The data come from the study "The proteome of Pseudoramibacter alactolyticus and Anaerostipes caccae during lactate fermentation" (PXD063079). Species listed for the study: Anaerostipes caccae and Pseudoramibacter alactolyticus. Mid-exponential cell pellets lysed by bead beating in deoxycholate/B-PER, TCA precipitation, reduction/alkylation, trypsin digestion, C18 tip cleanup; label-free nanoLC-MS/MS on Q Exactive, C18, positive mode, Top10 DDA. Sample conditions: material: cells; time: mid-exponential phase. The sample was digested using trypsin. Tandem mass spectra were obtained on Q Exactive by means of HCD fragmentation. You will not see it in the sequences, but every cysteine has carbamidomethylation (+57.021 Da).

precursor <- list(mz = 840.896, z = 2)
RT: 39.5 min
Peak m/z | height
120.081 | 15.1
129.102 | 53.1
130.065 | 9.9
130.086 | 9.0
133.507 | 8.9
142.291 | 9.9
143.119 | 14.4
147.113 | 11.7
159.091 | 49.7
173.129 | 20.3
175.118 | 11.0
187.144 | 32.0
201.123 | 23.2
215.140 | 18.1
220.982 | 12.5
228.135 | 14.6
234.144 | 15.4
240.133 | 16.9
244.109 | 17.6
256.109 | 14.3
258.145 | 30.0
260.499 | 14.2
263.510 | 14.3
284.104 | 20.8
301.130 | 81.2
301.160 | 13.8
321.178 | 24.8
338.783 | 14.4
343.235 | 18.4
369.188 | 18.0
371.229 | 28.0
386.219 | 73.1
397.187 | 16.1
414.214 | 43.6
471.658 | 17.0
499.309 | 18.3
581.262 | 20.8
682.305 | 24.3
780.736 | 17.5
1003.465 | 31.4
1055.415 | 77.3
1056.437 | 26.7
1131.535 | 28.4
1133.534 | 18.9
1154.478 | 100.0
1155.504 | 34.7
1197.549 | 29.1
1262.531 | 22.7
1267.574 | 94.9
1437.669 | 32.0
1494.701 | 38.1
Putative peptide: WGGIIVDEETMESSK - near certain, 99%
Formula: C72H113N17O27S | Calculated mass: 1679.7713 Da | Intensity explained: 55% | Bond coverage: 11 of 14 | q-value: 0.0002 | From protein: Glutamate synthase (NADPH), homotetrameric (gltA, B0MGB5) | Neutral mass: 1679.777 Da | Residues the ladder does not order: D7-E9, M11-E12
Matched peaks:
1154.478,y10
1267.574,y11
301.130,b3
1055.415,y9
386.219,a4
129.102,y1-H2O
159.091,Imm-W
414.214,b4
1494.701,y14
1437.669,y13
321.178,y3
682.305,y6
581.262,y5
244.109,b2
234.144,y2
228.135,int(GGI)
147.113,y1
130.086,y1-NH3